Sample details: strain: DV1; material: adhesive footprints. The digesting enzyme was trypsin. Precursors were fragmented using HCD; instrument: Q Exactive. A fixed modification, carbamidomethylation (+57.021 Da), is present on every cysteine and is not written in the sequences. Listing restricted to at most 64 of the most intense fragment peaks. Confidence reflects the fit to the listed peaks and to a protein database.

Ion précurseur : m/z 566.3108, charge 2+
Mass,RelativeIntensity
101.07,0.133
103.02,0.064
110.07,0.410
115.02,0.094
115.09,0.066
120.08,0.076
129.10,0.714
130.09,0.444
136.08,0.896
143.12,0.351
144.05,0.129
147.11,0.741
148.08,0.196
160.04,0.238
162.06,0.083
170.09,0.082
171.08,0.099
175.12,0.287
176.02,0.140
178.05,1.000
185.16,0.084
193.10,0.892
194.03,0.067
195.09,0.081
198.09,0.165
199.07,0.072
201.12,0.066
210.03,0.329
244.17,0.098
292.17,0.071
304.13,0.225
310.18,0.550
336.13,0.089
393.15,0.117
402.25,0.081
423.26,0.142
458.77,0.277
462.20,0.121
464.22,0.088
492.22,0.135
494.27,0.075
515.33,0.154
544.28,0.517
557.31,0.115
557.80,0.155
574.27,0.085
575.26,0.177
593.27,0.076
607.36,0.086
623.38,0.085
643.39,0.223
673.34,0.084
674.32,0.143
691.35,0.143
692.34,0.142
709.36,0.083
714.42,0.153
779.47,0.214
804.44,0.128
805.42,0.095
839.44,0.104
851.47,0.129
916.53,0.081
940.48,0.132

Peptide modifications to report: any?
Nope.

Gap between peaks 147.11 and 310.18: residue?
With a residue mass of 163.06, tyrosine (Y) matches the gap of 163.07.

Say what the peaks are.
147.11 y1, 310.18 y2, 423.26 y3, 623.38 y5, 779.47 y7, 916.53 y8, 458.77 y8++, 709.36 b7, 129.10 y1-H2O, 130.09 y1-NH3, 292.17 y2-H2O, 198.09 b2-H2O, 199.07 b2-NH3, 336.13 b3-NH3, 393.15 b4-NH3, 492.22 b5-NH3, 593.27 b6-NH3, 691.35 b7-H2O, 692.34 b7-NH3, 804.44 b8-H2O, 805.42 b8-NH3, 101.07 a1, 557.31 parent-H2O++, 557.80 parent-NH3++, 195.09 int(HG), 201.12 int(VT), 110.07 immonium H, 136.08 immonium Y

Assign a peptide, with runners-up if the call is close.
1. QSHGVTVLYK	99%

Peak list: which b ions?
b7.

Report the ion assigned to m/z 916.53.
The peak at m/z 916.53 is y8: the last 8 residues (HGVTVLYK), charge 1+.